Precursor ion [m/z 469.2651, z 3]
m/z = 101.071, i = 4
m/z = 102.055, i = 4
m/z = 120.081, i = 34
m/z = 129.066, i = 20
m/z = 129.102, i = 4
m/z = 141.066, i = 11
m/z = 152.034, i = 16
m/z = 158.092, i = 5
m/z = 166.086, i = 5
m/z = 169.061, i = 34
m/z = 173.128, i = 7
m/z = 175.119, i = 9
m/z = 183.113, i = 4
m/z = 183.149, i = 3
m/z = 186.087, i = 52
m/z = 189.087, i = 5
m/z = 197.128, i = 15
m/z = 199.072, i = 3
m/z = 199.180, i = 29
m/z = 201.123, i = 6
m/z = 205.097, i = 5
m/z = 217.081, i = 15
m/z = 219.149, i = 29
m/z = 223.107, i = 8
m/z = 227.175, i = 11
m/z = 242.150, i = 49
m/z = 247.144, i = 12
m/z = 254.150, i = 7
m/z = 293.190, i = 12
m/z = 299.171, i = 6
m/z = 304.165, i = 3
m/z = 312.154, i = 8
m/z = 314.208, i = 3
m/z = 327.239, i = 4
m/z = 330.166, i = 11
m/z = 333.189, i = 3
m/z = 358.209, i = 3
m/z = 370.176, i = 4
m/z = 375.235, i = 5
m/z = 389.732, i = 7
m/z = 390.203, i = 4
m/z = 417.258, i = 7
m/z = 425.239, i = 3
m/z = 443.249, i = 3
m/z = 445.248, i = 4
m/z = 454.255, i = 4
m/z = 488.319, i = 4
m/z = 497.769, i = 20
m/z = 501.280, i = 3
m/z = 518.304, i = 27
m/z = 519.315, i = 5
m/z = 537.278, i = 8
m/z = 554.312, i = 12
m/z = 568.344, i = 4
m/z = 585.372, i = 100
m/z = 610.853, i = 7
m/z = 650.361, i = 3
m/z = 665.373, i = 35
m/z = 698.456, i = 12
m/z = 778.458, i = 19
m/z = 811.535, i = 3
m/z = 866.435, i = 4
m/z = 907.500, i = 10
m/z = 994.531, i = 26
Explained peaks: 101.071: immonium Q; 102.055: immonium E; 120.081: immonium F; 129.102: y1-H2O; 158.092: a2; 169.061: b2-NH3; 186.087: b2; 299.171: b3; 312.154: internal-LSE-H2O; 314.208: internal-LLS; 330.166: internal-LSE; 333.189: y5++; 389.732: y6++; 390.203: internal-ELF; 417.258: y3; 443.249: internal-LLSE; 445.248: y7-H2O++; 454.255: y7++; 497.769: y8++; 501.280: y4-NH3; 518.304: y4; 554.312: y9++; 610.853: y10++; 665.373: y5; 778.458: y6; 907.500: y7; 994.531: y8
Shortlist:
1. GQLLSELFTNRK, probability 80%
2. GQLISELFTNRK, probability 20%
The I/L forms fit the peaks equally well.

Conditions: The biological source of the sample is Homo sapiens. Sample details: run type: fraction series; strain: MHCC97H; material: cells; health: hepatocellular carcinoma; method: Q Exactive, data-dependent LC-MS/MS. Fragmentation = HCD.